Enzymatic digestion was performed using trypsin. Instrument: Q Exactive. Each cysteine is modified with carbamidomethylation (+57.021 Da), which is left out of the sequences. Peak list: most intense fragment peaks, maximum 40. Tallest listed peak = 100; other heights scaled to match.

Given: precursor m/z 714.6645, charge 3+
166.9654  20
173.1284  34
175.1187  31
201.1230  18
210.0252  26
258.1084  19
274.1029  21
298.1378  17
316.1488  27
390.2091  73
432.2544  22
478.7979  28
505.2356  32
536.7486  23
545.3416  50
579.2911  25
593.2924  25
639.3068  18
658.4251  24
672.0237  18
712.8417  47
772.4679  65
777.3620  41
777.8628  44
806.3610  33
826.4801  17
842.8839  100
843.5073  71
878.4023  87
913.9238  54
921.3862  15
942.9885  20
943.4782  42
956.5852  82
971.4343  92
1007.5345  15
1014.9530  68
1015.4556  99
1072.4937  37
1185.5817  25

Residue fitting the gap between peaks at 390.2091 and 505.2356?
Taking the difference yields 115.0265, in agreement with aspartate (D), residue mass 115.0269.

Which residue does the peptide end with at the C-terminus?
It is arginine (R).

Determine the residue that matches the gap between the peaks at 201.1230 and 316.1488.
The residue matching the gap of 115.0258 is aspartate (D), residue mass 115.0269.

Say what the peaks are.
175.12 is y(1); 390.21 is y(4); 505.24 is y(5); 806.36 is y(8); 921.39 is y(9); 639.31 is y(12) 2+; 712.84 is y(13) 2+; 777.36 is y(14) 2+; 842.88 is y(15) 2+; 878.40 is y(16) 2+; 913.92 is y(17) 2+; 971.43 is y(18) 2+; 1014.95 is y(19) 2+; 201.12 is b(2); 316.15 is b(3); 298.14 is b(3)-H2O; 173.13 is a(2); 258.11 is DAA internal; 274.10 is SDA internal; 777.86 is y(14) 2+ isotope; 1015.46 is y(19) 2+ isotope

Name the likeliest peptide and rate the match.
- LSDAAMEFTRVDSVDDTGGR (99%)